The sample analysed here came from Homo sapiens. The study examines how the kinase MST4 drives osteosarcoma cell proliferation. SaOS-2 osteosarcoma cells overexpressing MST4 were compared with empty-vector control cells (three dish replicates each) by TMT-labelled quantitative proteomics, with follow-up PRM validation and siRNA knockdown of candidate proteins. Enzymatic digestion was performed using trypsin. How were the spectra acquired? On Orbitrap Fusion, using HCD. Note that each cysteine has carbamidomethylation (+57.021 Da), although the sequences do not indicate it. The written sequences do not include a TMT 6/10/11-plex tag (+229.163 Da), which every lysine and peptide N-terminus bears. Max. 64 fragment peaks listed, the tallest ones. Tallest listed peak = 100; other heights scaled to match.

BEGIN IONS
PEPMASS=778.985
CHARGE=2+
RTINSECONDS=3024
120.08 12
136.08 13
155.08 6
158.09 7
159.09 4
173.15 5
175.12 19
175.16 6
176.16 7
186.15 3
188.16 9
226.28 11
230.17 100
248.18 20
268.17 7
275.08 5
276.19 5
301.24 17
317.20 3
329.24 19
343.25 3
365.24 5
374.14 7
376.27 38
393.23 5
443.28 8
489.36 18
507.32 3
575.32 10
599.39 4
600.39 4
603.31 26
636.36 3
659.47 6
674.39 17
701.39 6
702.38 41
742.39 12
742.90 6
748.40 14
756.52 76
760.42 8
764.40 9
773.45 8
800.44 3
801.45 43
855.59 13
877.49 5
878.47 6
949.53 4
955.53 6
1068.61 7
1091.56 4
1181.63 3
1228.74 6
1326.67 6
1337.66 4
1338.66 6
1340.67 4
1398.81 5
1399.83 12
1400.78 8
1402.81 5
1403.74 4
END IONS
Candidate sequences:
1. VNCVVPGIIK (0.99)
Modifications: only the fixed ones; Molecular formula: C65[13C]8H127N15[15N]2O17S; Share of listed intensity explained: 61%; Backbone bonds with an ion: 9 of 9; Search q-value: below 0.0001; Source protein: Dehydrogenase/reductase SDR family member 2, mitochondrial (DHRS2, Q13268); Location: 210-219; Taxon: Homo sapiens; Observed mass: 1555.955 Da
Explained peaks: {"y1": 376.27, "y2": 489.36, "y4": 659.47, "y5": 756.52, "y6": 855.59, "y9": 1228.74, "b1": 329.24, "b2": 443.28, "b3": 603.31, "b4": 702.38, "b5": 801.45, "b7": 955.53, "b8": 1068.61, "a1": 301.24, "a3": 575.32, "a4": 674.39, "PG internal": 155.08, "PGI internal": 268.17, "NC internal": 275.08, "cleaved tag": 230.17}